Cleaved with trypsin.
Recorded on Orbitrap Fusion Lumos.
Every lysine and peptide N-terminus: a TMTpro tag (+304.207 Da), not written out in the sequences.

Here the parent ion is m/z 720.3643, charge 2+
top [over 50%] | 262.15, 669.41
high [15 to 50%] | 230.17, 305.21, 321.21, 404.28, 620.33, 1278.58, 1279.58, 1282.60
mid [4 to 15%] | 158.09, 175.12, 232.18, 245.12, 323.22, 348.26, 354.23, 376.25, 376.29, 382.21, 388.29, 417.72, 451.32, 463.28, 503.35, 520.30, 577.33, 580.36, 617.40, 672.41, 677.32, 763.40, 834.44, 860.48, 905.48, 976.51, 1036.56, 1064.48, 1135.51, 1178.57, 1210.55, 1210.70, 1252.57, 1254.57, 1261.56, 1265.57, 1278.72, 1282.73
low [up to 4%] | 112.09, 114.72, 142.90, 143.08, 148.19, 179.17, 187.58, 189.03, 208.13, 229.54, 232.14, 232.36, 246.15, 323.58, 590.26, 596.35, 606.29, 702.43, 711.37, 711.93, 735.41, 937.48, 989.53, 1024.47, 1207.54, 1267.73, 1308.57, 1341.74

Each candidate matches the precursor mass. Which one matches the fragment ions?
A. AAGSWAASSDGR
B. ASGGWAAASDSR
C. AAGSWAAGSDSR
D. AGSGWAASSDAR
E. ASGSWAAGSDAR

Answer: B, ASGGWAAASDSR.

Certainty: very high
Peaks accounted for: 175.12 [y1]; 262.15 [y2]; 606.29 [y6]; 677.32 [y7]; 1064.48 [y11]; 376.25 [b1]; 463.28 [b2]; 520.30 [b3]; 577.33 [b4]; 763.40 [b5]; 834.44 [b6]; 905.48 [b7]; 976.51 [b8]; 1178.57 [b10]; 158.09 [y1-NH3]; 245.12 [y2-NH3]; 348.26 [a1]; 735.41 [a5]; 112.09 [immonium R-NH3]; 305.21 [cleaved tag]